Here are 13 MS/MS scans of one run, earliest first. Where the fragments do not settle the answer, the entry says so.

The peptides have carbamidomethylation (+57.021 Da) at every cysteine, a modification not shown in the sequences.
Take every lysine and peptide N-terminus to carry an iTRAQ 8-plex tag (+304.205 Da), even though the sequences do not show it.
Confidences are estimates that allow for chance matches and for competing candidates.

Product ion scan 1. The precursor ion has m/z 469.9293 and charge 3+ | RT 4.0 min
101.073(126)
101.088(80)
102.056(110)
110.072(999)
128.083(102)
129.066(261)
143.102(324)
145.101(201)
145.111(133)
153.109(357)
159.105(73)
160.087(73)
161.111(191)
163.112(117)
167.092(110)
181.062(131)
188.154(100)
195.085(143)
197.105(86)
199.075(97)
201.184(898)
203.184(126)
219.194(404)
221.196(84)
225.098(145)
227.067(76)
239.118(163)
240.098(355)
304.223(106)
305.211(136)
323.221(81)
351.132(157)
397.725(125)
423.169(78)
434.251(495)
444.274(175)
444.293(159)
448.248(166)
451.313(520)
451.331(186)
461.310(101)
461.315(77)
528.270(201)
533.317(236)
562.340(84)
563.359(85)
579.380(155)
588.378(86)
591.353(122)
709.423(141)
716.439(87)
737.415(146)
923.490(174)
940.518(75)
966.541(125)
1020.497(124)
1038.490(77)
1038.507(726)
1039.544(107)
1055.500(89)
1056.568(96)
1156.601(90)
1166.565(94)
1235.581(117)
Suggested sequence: EVTEGHK
Confidence in the match: 0.35
Observed mass: 1406.766 Da
Annotation:
101.073(126) "?"
101.088(80) "?"
102.056(110) "immonium E"
110.072(999) "immonium H"
128.083(102) "?"
129.066(261) "?"
143.102(324) "?"
145.101(201) "?"
145.111(133) "?"
153.109(357) "?"
159.105(73) "?"
160.087(73) "?"
161.111(191) "?"
163.112(117) "?"
167.092(110) "?"
181.062(131) "?"
188.154(100) "?"
195.085(143) "?"
197.105(86) "?"
199.075(97) "?"
201.184(898) "?"
203.184(126) "?"
219.194(404) "?"
221.196(84) "?"
225.098(145) "?"
227.067(76) "?"
239.118(163) "?"
240.098(355) "?"
304.223(106) "?"
305.211(136) "tag ion"
323.221(81) "?"
351.132(157) "?"
397.725(125) "?"
423.169(78) "?"
434.251(495) "b(1)"
444.274(175) "?"
444.293(159) "?"
448.248(166) "?"
451.313(520) "y(1)"
451.331(186) "?"
461.310(101) "?"
461.315(77) "?"
528.270(201) "?"
533.317(236) "b(2)"
562.340(84) "?"
563.359(85) "?"
579.380(155) "?"
588.378(86) "y(2)"
591.353(122) "?"
709.423(141) "?"
716.439(87) "?"
737.415(146) "?"
923.490(174) "?"
940.518(75) "?"
966.541(125) "?"
1020.497(124) "?"
1038.490(77) "?"
1038.507(726) "?"
1039.544(107) "?"
1055.500(89) "?"
1056.568(96) "?"
1156.601(90) "?"
1166.565(94) "?"
1235.581(117) "?"

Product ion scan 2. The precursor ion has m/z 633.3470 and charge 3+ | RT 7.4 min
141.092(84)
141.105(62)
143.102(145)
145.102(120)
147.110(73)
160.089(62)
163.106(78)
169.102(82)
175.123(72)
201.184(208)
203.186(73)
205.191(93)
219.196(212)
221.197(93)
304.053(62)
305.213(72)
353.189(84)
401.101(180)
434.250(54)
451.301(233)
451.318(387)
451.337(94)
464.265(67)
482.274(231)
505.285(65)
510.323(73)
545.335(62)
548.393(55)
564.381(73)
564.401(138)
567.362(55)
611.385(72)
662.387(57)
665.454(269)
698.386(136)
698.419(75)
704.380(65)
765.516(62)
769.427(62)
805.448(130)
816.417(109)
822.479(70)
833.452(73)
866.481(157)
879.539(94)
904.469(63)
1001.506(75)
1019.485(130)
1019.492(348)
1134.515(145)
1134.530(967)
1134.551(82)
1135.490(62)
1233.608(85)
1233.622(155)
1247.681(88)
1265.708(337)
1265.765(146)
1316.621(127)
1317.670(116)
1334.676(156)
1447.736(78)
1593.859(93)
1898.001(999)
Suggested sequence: RENEADDVTLK
Confidence in the match: 0.95
Modifications: only the fixed ones
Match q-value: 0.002
Observed mass: 1897.019 Da
Annotation:
141.092(84) "?"
141.105(62) "?"
143.102(145) "?"
145.102(120) "?"
147.110(73) "?"
160.089(62) "?"
163.106(78) "?"
169.102(82) "?"
175.123(72) "?"
201.184(208) "?"
203.186(73) "?"
205.191(93) "?"
219.196(212) "?"
221.197(93) "?"
304.053(62) "?"
305.213(72) "tag ion"
353.189(84) "?"
401.101(180) "?"
434.250(54) "?"
451.301(233) "?"
451.318(387) "y(1)"
451.337(94) "?"
464.265(67) "?"
482.274(231) "?"
505.285(65) "?"
510.323(73) "?"
545.335(62) "?"
548.393(55) "?"
564.381(73) "?"
564.401(138) "y(2)"
567.362(55) "?"
611.385(72) "?"
662.387(57) "?"
665.454(269) "y(3)"
698.386(136) "?"
698.419(75) "?"
704.380(65) "?"
765.516(62) "?"
769.427(62) "?"
805.448(130) "a(4)"
816.417(109) "b(4)-NH3"
822.479(70) "?"
833.452(73) "b(4)"
866.481(157) "?"
879.539(94) "y(5)"
904.469(63) "b(5)"
1001.506(75) "b(6)-H2O"
1019.485(130) "?"
1019.492(348) "b(6)"
1134.515(145) "?"
1134.530(967) "b(7)"
1134.551(82) "?"
1135.490(62) "?"
1233.608(85) "b(8)"
1233.622(155) "?"
1247.681(88) "?"
1265.708(337) "?"
1265.765(146) "?"
1316.621(127) "b(9)-H2O"
1317.670(116) "?"
1334.676(156) "?"
1447.736(78) "b(10)"
1593.859(93) "?"
1898.001(999) "?"

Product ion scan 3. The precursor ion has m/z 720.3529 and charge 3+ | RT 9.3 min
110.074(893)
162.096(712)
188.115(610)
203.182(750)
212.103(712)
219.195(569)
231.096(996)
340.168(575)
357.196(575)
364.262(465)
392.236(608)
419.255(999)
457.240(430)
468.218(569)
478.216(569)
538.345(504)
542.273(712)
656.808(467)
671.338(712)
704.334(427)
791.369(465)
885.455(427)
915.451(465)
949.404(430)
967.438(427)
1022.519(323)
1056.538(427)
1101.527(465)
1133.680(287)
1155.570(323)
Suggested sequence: NHDLESTPNQQIQTET
Confidence in the match: 0.65
Observed mass: 2158.037 Da
Annotation:
110.074(893) "immonium H"
162.096(712) "?"
188.115(610) "?"
203.182(750) "?"
212.103(712) "?"
219.195(569) "?"
231.096(996) "y(2)-H2O"
340.168(575) "?"
357.196(575) "?"
364.262(465) "?"
392.236(608) "?"
419.255(999) "b(1)"
457.240(430) "b(5)++"
468.218(569) "int PNQQ"
478.216(569) "y(4)"
538.345(504) "?"
542.273(712) "b(7)-H2O++"
656.808(467) "?"
671.338(712) "b(3)"
704.334(427) "?"
791.369(465) "?"
885.455(427) "?"
915.451(465) "?"
949.404(430) "?"
967.438(427) "?"
1022.519(323) "?"
1056.538(427) "?"
1101.527(465) "b(7)"
1133.680(287) "?"
1155.570(323) "?"

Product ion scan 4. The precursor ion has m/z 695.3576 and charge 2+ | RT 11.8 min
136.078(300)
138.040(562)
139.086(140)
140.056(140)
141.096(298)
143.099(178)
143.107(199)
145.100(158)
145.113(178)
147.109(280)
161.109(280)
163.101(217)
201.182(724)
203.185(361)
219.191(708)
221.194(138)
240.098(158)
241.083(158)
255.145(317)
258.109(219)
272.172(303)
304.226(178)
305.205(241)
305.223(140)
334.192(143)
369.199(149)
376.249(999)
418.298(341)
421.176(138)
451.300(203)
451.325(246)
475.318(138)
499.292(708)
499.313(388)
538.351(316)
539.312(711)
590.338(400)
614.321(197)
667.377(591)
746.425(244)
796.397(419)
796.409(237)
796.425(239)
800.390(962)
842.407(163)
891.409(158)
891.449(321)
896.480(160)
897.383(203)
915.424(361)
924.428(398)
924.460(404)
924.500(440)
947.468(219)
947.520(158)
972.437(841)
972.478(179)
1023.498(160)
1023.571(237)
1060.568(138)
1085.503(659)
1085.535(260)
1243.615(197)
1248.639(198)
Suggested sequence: none found
Observed mass: 1388.701 Da

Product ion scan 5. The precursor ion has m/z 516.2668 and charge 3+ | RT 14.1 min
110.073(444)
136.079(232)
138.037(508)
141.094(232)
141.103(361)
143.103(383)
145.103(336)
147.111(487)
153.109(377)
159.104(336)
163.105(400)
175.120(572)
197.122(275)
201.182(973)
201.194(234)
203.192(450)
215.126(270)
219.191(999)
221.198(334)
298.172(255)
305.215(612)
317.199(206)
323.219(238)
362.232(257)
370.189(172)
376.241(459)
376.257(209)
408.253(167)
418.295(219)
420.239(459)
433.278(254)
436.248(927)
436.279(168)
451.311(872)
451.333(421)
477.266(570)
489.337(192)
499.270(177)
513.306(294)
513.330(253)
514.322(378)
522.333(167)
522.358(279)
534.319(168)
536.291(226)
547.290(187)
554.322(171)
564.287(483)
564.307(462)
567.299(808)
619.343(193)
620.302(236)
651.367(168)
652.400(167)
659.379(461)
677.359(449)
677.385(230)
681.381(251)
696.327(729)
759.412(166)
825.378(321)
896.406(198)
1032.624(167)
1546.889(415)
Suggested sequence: MMEEAEAK
Confidence in the match: 0.90
Modifications: only the fixed ones
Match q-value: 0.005
Observed mass: 1545.779 Da
Annotation:
110.073(444) "?"
136.079(232) "?"
138.037(508) "?"
141.094(232) "?"
141.103(361) "?"
143.103(383) "?"
145.103(336) "?"
147.111(487) "?"
153.109(377) "?"
159.104(336) "?"
163.105(400) "?"
175.120(572) "?"
197.122(275) "?"
201.182(973) "?"
201.194(234) "?"
203.192(450) "?"
215.126(270) "?"
219.191(999) "?"
221.198(334) "?"
298.172(255) "?"
305.215(612) "?"
317.199(206) "y(3)-H2O++"
323.219(238) "?"
362.232(257) "?"
370.189(172) "?"
376.241(459) "?"
376.257(209) "?"
408.253(167) "a(1)"
418.295(219) "?"
420.239(459) "?"
433.278(254) "?"
436.248(927) "b(1)"
436.279(168) "?"
451.311(872) "y(1)"
451.333(421) "?"
477.266(570) "?"
489.337(192) "?"
499.270(177) "?"
513.306(294) "?"
513.330(253) "?"
514.322(378) "?"
522.333(167) "?"
522.358(279) "y(2)"
534.319(168) "?"
536.291(226) "?"
547.290(187) "?"
554.322(171) "?"
564.287(483) "?"
564.307(462) "?"
567.299(808) "b(2)"
619.343(193) "?"
620.302(236) "?"
651.367(168) "?"
652.400(167) "?"
659.379(461) "?"
677.359(449) "?"
677.385(230) "?"
681.381(251) "?"
696.327(729) "b(3)"
759.412(166) "?"
825.378(321) "b(4)"
896.406(198) "b(5)"
1032.624(167) "?"
1546.889(415) "?"

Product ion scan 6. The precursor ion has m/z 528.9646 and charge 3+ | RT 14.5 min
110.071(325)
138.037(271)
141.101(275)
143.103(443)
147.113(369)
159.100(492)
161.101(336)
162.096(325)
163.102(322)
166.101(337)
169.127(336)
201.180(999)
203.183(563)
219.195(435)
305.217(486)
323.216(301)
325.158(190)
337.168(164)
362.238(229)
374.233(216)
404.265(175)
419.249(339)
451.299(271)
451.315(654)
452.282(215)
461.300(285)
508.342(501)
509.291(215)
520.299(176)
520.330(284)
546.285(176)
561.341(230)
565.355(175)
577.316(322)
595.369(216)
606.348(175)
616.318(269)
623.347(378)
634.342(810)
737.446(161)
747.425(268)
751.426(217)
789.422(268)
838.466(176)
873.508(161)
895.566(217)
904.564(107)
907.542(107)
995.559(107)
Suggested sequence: NTGGLSGGWK
Confidence in the match: 0.95
Modifications: only the fixed ones
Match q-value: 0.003
Observed mass: 1583.872 Da
Annotation:
110.071(325) "?"
138.037(271) "?"
141.101(275) "?"
143.103(443) "?"
147.113(369) "?"
159.100(492) "?"
161.101(336) "?"
162.096(325) "?"
163.102(322) "?"
166.101(337) "?"
169.127(336) "?"
201.180(999) "?"
203.183(563) "?"
219.195(435) "?"
305.217(486) "?"
323.216(301) "?"
325.158(190) "?"
337.168(164) "?"
362.238(229) "?"
374.233(216) "?"
404.265(175) "?"
419.249(339) "b(1)"
451.299(271) "?"
451.315(654) "y(1)"
452.282(215) "?"
461.300(285) "?"
508.342(501) "?"
509.291(215) "?"
520.299(176) "b(2)"
520.330(284) "?"
546.285(176) "?"
561.341(230) "?"
565.355(175) "?"
577.316(322) "b(3)"
595.369(216) "?"
606.348(175) "a(4)"
616.318(269) "?"
623.347(378) "?"
634.342(810) "b(4)"
737.446(161) "?"
747.425(268) "b(5)"
751.426(217) "?"
789.422(268) "?"
838.466(176) "y(5)"
873.508(161) "?"
895.566(217) "?"
904.564(107) "?"
907.542(107) "?"
995.559(107) "?"

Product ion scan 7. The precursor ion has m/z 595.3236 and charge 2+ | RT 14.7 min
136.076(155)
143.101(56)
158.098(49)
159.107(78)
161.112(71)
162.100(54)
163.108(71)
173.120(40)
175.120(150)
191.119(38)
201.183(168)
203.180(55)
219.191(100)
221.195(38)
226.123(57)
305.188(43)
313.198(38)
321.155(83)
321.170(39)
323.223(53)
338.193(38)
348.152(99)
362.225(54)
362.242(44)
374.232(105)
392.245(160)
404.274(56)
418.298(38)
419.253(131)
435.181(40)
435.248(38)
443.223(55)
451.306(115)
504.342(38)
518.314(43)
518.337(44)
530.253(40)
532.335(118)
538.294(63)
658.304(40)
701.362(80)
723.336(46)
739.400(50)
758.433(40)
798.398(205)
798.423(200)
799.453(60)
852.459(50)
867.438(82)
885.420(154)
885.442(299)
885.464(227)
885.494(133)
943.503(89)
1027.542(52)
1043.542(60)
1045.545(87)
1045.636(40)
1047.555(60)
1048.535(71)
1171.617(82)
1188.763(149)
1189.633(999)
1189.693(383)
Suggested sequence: none found
Observed mass: 1188.633 Da

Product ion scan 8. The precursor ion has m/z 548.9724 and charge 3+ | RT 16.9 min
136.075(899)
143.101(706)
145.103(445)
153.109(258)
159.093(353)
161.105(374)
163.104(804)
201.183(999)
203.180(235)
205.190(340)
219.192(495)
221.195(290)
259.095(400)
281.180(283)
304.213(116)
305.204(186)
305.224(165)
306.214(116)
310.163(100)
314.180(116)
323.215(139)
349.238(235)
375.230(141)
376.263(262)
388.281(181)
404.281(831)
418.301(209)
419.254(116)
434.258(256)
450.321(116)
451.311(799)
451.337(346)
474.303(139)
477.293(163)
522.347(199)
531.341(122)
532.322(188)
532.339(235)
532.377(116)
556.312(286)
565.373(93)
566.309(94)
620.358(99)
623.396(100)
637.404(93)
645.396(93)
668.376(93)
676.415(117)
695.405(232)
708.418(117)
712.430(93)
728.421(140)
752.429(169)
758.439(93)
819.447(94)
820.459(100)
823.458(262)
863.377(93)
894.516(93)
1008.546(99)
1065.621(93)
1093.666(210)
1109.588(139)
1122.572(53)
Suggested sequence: VQYQANWK
Confidence in the match: 0.90
Modifications: only the fixed ones
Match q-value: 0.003
Observed mass: 1643.895 Da
Annotation:
136.075(899) "immonium Y"
143.101(706) "?"
145.103(445) "?"
153.109(258) "?"
159.093(353) "immonium W"
161.105(374) "?"
163.104(804) "?"
201.183(999) "?"
203.180(235) "?"
205.190(340) "?"
219.192(495) "?"
221.195(290) "?"
259.095(400) "?"
281.180(283) "?"
304.213(116) "?"
305.204(186) "?"
305.224(165) "?"
306.214(116) "?"
310.163(100) "?"
314.180(116) "?"
323.215(139) "?"
349.238(235) "?"
375.230(141) "?"
376.263(262) "?"
388.281(181) "?"
404.281(831) "b(1)"
418.301(209) "?"
419.254(116) "?"
434.258(256) "?"
450.321(116) "?"
451.311(799) "y(1)"
451.337(346) "?"
474.303(139) "?"
477.293(163) "?"
522.347(199) "?"
531.341(122) "?"
532.322(188) "?"
532.339(235) "b(2)"
532.377(116) "?"
556.312(286) "?"
565.373(93) "?"
566.309(94) "?"
620.358(99) "?"
623.396(100) "?"
637.404(93) "y(2)"
645.396(93) "?"
668.376(93) "?"
676.415(117) "?"
695.405(232) "b(3)"
708.418(117) "?"
712.430(93) "?"
728.421(140) "?"
752.429(169) "?"
758.439(93) "?"
819.447(94) "?"
820.459(100) "?"
823.458(262) "b(4)"
863.377(93) "?"
894.516(93) "b(5)"
1008.546(99) "b(6)"
1065.621(93) "?"
1093.666(210) "?"
1109.588(139) "?"
1122.572(53) "?"

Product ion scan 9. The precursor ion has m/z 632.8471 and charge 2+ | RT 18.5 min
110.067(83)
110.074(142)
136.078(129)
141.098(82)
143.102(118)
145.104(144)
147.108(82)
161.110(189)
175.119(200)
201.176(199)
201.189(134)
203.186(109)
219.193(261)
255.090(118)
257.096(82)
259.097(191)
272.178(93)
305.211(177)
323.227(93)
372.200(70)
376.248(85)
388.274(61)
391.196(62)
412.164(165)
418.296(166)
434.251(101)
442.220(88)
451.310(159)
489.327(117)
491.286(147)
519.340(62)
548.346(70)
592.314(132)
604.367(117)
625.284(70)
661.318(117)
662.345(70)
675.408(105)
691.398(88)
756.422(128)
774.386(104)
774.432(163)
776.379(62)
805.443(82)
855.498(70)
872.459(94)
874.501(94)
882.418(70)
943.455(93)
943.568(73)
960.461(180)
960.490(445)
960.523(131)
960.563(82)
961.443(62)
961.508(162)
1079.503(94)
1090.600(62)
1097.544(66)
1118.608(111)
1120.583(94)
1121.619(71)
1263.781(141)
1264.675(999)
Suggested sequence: unassigned
Observed mass: 1263.680 Da

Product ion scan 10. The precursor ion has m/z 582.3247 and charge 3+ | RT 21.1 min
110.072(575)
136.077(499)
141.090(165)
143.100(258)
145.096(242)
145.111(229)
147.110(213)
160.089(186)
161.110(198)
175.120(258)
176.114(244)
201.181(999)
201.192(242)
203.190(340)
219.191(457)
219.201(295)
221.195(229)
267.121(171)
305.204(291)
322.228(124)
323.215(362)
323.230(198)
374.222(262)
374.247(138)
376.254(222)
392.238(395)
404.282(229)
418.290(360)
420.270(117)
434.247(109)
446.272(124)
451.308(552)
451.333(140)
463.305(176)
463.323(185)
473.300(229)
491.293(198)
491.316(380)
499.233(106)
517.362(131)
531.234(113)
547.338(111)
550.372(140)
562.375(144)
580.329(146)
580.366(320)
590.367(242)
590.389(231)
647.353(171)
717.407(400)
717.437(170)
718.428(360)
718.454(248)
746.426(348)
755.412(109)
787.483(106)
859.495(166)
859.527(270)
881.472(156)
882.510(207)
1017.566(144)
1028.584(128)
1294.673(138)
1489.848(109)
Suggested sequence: SVVQYFHEK
Confidence in the match: 0.70
Observed mass: 1743.952 Da
Annotation:
110.072(575) "immonium H"
136.077(499) "immonium Y"
141.090(165) "?"
143.100(258) "?"
145.096(242) "?"
145.111(229) "?"
147.110(213) "?"
160.089(186) "?"
161.110(198) "?"
175.120(258) "?"
176.114(244) "?"
201.181(999) "?"
201.192(242) "?"
203.190(340) "?"
219.191(457) "?"
219.201(295) "?"
221.195(229) "?"
267.121(171) "?"
305.204(291) "?"
322.228(124) "?"
323.215(362) "?"
323.230(198) "?"
374.222(262) "?"
374.247(138) "?"
376.254(222) "?"
392.238(395) "b(1)"
404.282(229) "?"
418.290(360) "?"
420.270(117) "?"
434.247(109) "?"
446.272(124) "?"
451.308(552) "?"
451.333(140) "?"
463.305(176) "?"
463.323(185) "a(2)"
473.300(229) "b(2)-H2O"
491.293(198) "?"
491.316(380) "b(2)"
499.233(106) "?"
517.362(131) "?"
531.234(113) "?"
547.338(111) "?"
550.372(140) "?"
562.375(144) "?"
580.329(146) "?"
580.366(320) "y(2)"
590.367(242) "?"
590.389(231) "b(3)"
647.353(171) "?"
717.407(400) "y(3)"
717.437(170) "?"
718.428(360) "b(4)"
718.454(248) "?"
746.426(348) "?"
755.412(109) "?"
787.483(106) "?"
859.495(166) "?"
859.527(270) "?"
881.472(156) "?"
882.510(207) "?"
1017.566(144) "?"
1028.584(128) "b(6)"
1294.673(138) "b(8)"
1489.848(109) "?"

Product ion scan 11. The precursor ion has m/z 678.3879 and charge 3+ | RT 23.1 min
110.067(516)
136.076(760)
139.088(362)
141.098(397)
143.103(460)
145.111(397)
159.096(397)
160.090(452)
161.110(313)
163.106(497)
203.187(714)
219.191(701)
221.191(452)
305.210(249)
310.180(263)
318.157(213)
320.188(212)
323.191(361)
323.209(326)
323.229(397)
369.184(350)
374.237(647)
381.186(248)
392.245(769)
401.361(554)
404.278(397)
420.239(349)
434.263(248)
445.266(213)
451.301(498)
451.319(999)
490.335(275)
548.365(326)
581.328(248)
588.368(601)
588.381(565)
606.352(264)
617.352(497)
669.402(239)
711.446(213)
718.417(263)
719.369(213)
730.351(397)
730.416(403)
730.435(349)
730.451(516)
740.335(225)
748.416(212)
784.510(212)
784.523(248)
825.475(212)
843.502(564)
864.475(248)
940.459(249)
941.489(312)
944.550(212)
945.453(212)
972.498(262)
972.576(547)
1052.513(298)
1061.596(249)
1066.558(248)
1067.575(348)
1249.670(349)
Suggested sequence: SPQLLEYNPVHK
Confidence in the match: 0.90
Modifications: only the fixed ones
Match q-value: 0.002
Observed mass: 2032.142 Da
Annotation:
110.067(516) "?"
136.076(760) "immonium Y"
139.088(362) "?"
141.098(397) "?"
143.103(460) "?"
145.111(397) "?"
159.096(397) "?"
160.090(452) "?"
161.110(313) "?"
163.106(497) "?"
203.187(714) "?"
219.191(701) "?"
221.191(452) "?"
305.210(249) "tag ion"
310.180(263) "?"
318.157(213) "?"
320.188(212) "?"
323.191(361) "?"
323.209(326) "?"
323.229(397) "?"
369.184(350) "?"
374.237(647) "?"
381.186(248) "?"
392.245(769) "b(1)"
401.361(554) "?"
404.278(397) "?"
420.239(349) "?"
434.263(248) "?"
445.266(213) "?"
451.301(498) "?"
451.319(999) "y(1)"
490.335(275) "?"
548.365(326) "?"
581.328(248) "int PQLLE"
588.368(601) "?"
588.381(565) "y(2)"
606.352(264) "?"
617.352(497) "b(3)"
669.402(239) "?"
711.446(213) "?"
718.417(263) "?"
719.369(213) "?"
730.351(397) "?"
730.416(403) "?"
730.435(349) "b(4)"
730.451(516) "?"
740.335(225) "?"
748.416(212) "?"
784.510(212) "y(4)"
784.523(248) "?"
825.475(212) "?"
843.502(564) "?"
864.475(248) "?"
940.459(249) "?"
941.489(312) "?"
944.550(212) "?"
945.453(212) "?"
972.498(262) "?"
972.576(547) "b(6)"
1052.513(298) "?"
1061.596(249) "y(6)"
1066.558(248) "?"
1067.575(348) "?"
1249.670(349) "b(8)"

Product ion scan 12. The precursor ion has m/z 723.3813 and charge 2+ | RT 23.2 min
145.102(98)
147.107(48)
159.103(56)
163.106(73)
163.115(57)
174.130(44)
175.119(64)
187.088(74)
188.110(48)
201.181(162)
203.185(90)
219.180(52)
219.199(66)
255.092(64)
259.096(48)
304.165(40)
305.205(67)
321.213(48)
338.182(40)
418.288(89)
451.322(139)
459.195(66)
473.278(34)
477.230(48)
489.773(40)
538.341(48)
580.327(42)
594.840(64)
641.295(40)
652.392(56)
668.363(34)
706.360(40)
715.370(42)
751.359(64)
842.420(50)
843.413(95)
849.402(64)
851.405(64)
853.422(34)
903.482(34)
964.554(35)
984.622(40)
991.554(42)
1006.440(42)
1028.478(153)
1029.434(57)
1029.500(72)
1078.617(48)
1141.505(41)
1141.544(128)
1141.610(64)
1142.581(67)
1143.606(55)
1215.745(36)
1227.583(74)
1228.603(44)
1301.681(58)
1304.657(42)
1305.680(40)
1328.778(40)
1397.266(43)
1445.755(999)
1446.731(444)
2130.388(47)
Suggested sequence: LGEGGFGSVYR
Confidence in the match: 0.75
Runners-up: IGEGGFGSVYR (confidence 0.05)
Observed mass: 1444.748 Da
Annotation for the leading candidate:
145.102(98) "?"
147.107(48) "?"
159.103(56) "?"
163.106(73) "?"
163.115(57) "?"
174.130(44) "?"
175.119(64) "y(1)"
187.088(74) "?"
188.110(48) "?"
201.181(162) "?"
203.185(90) "?"
219.180(52) "?"
219.199(66) "?"
255.092(64) "?"
259.096(48) "?"
304.165(40) "?"
305.205(67) "?"
321.213(48) "?"
338.182(40) "y(2)"
418.288(89) "?"
451.322(139) "?"
459.195(66) "?"
473.278(34) "?"
477.230(48) "y(9)-H2O++"
489.773(40) "?"
538.341(48) "?"
580.327(42) "?"
594.840(64) "?"
641.295(40) "?"
652.392(56) "?"
668.363(34) "?"
706.360(40) "?"
715.370(42) "?"
751.359(64) "?"
842.420(50) "y(8)"
843.413(95) "?"
849.402(64) "?"
851.405(64) "?"
853.422(34) "?"
903.482(34) "?"
964.554(35) "?"
984.622(40) "?"
991.554(42) "?"
1006.440(42) "?"
1028.478(153) "y(10)"
1029.434(57) "?"
1029.500(72) "?"
1078.617(48) "?"
1141.505(41) "?"
1141.544(128) "?"
1141.610(64) "?"
1142.581(67) "?"
1143.606(55) "?"
1215.745(36) "?"
1227.583(74) "?"
1228.603(44) "?"
1301.681(58) "?"
1304.657(42) "?"
1305.680(40) "?"
1328.778(40) "?"
1397.266(43) "?"
1445.755(999) "?"
1446.731(444) "?"
2130.388(47) "?"

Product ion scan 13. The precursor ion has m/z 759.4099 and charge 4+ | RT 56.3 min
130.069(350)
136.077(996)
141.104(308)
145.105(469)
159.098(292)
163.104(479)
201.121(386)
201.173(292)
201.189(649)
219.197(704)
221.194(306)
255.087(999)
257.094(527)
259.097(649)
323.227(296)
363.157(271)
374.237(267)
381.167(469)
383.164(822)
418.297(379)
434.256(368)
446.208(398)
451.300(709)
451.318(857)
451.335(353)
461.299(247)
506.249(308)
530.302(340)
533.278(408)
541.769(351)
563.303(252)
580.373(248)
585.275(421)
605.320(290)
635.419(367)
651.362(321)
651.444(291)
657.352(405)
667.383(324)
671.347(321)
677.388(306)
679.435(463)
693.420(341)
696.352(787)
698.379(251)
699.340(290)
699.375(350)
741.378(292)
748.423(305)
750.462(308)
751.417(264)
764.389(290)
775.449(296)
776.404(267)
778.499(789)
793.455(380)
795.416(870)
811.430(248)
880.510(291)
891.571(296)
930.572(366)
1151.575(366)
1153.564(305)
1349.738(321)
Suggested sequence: NNYVFSDGIGIITTDLAGEVAEK
Confidence in the match: 0.45
Observed mass: 3033.610 Da
Annotation:
130.069(350) "?"
136.077(996) "immonium Y"
141.104(308) "?"
145.105(469) "?"
159.098(292) "?"
163.104(479) "?"
201.121(386) "?"
201.173(292) "?"
201.189(649) "?"
219.197(704) "?"
221.194(306) "?"
255.087(999) "?"
257.094(527) "?"
259.097(649) "?"
323.227(296) "?"
363.157(271) "?"
374.237(267) "?"
381.167(469) "?"
383.164(822) "?"
418.297(379) "?"
434.256(368) "?"
446.208(398) "?"
451.300(709) "?"
451.318(857) "y(1)"
451.335(353) "?"
461.299(247) "?"
506.249(308) "?"
530.302(340) "?"
533.278(408) "?"
541.769(351) "?"
563.303(252) "?"
580.373(248) "?"
585.275(421) "?"
605.320(290) "?"
635.419(367) "?"
651.362(321) "?"
651.444(291) "?"
657.352(405) "?"
667.383(324) "?"
671.347(321) "?"
677.388(306) "?"
679.435(463) "?"
693.420(341) "?"
696.352(787) "b(3)"
698.379(251) "?"
699.340(290) "?"
699.375(350) "?"
741.378(292) "?"
748.423(305) "?"
750.462(308) "y(4)"
751.417(264) "?"
764.389(290) "?"
775.449(296) "?"
776.404(267) "?"
778.499(789) "?"
793.455(380) "?"
795.416(870) "b(4)"
811.430(248) "?"
880.510(291) "?"
891.571(296) "?"
930.572(366) "?"
1151.575(366) "?"
1153.564(305) "?"
1349.738(321) "?"

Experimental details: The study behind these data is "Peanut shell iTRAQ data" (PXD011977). Sample species: Arachis hypogaea. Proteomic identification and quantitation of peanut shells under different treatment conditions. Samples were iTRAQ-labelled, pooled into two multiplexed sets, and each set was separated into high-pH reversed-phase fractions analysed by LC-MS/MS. The sample: run type: fraction series; material: shell; extract: high-pH reversed-phase peptide fraction; itraq channels: mixed treatment conditions. Digested with trypsin. Acquisition was done on TripleTOF 5600.